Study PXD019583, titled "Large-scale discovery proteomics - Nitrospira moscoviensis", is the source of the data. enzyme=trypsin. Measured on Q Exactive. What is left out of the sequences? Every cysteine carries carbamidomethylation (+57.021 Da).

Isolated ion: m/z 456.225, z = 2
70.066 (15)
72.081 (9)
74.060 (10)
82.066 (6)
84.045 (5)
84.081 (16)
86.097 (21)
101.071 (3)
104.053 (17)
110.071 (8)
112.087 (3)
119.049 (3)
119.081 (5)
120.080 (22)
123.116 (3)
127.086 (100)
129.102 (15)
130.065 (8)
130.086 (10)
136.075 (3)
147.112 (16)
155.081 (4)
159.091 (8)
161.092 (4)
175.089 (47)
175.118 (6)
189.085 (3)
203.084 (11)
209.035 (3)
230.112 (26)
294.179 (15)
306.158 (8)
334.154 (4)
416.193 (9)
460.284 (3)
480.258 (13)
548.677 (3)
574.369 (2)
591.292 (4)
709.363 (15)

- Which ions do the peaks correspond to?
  {"147.112": "y(1)", "294.179": "y(2)", "480.258": "y(3)", "709.363": "y(5)", "203.084": "b(2)", "129.102": "y(1)-H2O", "130.086": "y(1)-NH3", "591.292": "y(4)-NH3", "175.089": "a(2)", "416.193": "int(TQW)", "74.060": "immonium T", "84.045": "immonium Q-NH3", "84.081": "immonium K-NH3", "101.071": "immonium Q", "104.053": "immonium M", "120.080": "immonium F", "159.091": "immonium W"}

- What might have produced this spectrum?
  AMTQWFK, probability 98%

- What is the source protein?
  Phosphoribosylformylglycinamidine synthase subunit PurL (purL, A0A0K2G9U4), residues 559 to 565.